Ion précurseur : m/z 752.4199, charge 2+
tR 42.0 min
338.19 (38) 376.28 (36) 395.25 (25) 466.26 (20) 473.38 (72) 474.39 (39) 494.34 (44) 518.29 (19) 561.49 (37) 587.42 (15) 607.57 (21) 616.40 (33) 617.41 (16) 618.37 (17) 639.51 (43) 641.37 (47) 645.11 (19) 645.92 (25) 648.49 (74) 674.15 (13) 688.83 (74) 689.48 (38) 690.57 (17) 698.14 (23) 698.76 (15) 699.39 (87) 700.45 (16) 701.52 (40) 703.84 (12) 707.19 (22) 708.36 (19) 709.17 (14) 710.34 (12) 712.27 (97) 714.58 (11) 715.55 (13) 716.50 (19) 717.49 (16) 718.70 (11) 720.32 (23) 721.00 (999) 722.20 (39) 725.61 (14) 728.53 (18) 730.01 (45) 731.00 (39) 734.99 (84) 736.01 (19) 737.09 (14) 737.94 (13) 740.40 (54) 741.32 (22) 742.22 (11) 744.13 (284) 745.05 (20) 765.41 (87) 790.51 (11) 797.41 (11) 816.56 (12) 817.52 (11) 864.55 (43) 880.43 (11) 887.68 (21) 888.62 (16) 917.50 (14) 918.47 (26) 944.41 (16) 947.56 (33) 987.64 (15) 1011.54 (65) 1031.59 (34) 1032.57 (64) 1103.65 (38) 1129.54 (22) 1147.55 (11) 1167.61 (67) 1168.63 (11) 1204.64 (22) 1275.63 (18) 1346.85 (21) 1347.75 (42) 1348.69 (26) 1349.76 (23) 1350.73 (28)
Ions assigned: 376.28 [y1 +K(tmt)]; 473.38 [y2 +P]; 887.68 [y6]; 1031.59 [b8]; 1129.54 [y8-NH3]
First choice: (tmt)-AGC(cam)VATQNPK(tmt)
Chance of being right: 90%
Modified residues: a TMT 6/10/11-plex tag on the N-terminus, carbamidomethylation on C3 and a TMT 6/10/11-plex tag on K10; Formula: C58[13C]8H112N16[15N]2O19S; Calculated monoisotopic mass: 1502.8281 Da; Error: -1.9 ppm; Bond coverage: 3 of 9; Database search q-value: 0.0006; Taxon: Homo sapiens; Neutral mass: 1502.825 Da; Stretches of unproven order: A1-V4, A5-N8

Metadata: Origin (species): Homo sapiens. Proteins were digested with trypsin. Which instrument and fragmentation? Orbitrap Fusion Lumos and CID. Expect fragment mass errors of up to 0.5 m/z.